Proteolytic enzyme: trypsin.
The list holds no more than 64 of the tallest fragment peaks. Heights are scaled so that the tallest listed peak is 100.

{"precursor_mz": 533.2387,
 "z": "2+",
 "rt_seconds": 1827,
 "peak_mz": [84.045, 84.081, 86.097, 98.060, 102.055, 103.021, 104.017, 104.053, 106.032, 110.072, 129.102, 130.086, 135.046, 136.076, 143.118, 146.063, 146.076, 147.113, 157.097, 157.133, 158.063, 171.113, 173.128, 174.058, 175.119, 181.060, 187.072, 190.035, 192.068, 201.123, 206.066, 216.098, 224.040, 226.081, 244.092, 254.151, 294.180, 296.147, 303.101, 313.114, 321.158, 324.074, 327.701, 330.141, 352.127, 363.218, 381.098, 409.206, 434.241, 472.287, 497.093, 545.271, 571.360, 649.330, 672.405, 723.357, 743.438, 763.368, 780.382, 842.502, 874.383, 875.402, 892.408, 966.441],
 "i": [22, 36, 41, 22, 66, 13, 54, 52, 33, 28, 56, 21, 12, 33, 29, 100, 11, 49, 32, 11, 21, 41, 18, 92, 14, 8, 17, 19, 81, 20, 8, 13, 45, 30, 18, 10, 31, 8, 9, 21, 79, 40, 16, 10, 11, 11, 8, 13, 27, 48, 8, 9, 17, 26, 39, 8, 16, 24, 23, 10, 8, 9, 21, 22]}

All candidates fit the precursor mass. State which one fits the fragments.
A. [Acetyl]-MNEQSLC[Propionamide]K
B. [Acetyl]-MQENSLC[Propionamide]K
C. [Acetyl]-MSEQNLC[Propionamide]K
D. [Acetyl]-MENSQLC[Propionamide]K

D, namely [Acetyl]-MENSQLC[Propionamide]K.

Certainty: secure
Interpreted peaks:
84.045 → Imm-E-H2O
84.081 → Imm-K-NH3
86.097 → Imm-L/I
102.055 → Imm-E
104.053 → Imm-M
129.102 → y1-H2O
130.086 → y1-NH3
146.063 → a1
147.113 → y1
174.058 → b1
303.101 → b2
321.158 → y2
330.141 → internal-NSQ
434.241 → y3
545.271 → y4-NH3
649.330 → y5
763.368 → y6
875.402 → y7-NH3
892.408 → y7